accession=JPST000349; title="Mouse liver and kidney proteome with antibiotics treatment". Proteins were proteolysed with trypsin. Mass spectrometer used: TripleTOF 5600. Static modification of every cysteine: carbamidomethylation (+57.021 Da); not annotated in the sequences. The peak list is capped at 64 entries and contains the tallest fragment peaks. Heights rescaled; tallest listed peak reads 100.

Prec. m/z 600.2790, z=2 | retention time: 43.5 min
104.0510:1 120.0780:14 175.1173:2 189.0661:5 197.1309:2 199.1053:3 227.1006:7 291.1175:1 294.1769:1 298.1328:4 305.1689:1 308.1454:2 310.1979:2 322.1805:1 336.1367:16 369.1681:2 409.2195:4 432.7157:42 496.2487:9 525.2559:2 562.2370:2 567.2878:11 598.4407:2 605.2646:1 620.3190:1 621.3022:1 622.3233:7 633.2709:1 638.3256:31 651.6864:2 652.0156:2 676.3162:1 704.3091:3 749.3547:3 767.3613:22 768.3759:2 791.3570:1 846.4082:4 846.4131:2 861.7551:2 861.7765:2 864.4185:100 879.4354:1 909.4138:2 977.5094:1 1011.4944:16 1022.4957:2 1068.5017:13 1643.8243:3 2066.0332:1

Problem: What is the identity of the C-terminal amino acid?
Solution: Arginine, i.e. R.

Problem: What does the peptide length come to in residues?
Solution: A total of 11 residues.

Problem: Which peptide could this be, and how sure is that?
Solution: MGFPEAASSFR
Match confidence: confident

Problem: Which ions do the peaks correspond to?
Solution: 104.05 [imm(M)]; 120.08 [imm(F)]; 175.12 [y1]; 189.07 [b2]; 199.11 [int. PE-CO]; 227.10 [int. PE]; 308.15 [a3]; 336.14 [b3]; 409.22 [y3]; 432.72 [y8++]; 496.25 [y4]; 562.24 [b5]; 567.29 [y5]; 620.32 [y6-H2O]; 621.30 [y6-NH3]; 633.27 [b6]; 638.33 [y6]; 676.32 [a7]; 704.31 [b7]; 749.35 [y7-H2O]; 767.36 [y7]; 846.41 [y8-H2O]; 864.42 [y8]; 1011.49 [y9]; 1068.50 [y10]